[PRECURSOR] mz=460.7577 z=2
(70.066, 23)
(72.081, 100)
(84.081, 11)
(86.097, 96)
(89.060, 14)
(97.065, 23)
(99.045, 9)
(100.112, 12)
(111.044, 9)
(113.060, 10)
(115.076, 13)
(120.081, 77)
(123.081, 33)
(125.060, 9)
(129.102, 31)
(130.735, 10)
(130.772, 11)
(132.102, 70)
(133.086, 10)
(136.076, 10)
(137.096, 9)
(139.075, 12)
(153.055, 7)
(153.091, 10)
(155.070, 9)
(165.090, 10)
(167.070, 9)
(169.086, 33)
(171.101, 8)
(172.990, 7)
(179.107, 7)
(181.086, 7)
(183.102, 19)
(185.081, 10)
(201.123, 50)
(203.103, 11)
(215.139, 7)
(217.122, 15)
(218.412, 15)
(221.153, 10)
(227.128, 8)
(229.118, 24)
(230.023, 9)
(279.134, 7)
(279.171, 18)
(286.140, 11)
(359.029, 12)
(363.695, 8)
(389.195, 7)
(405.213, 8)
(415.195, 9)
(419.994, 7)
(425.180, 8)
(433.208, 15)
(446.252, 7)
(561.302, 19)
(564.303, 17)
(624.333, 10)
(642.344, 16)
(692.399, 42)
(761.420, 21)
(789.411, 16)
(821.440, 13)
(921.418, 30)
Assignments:
132.102  y1
279.171  y2
564.303  y5
692.399  y6
821.440  y7
229.118  b2
642.344  b6
789.411  b7
624.333  b6-H2O
201.123  a2
761.420  a7
286.140  PST internal
433.208  PSTF internal
70.066  immonium P
72.081  immonium V
84.081  immonium K-NH3
86.097  immonium L/I
120.081  immonium F
Best match: VEKPSTFI 70% or VEKDAVFI 10% or anything else 20%
The fragments do not clearly separate these candidates.
Neutral mass: 919.501 Da

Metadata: Sample species: Homo sapiens. Sample conditions: material: lung tumor tissue; clinical group: non-small cell lung carcinoma; extract: MHC class I immunoprecipitation (W6/32), eluted peptides. Measurement was carried out with no protease digestion. The experiment used orbitrap as its mass spectrometer.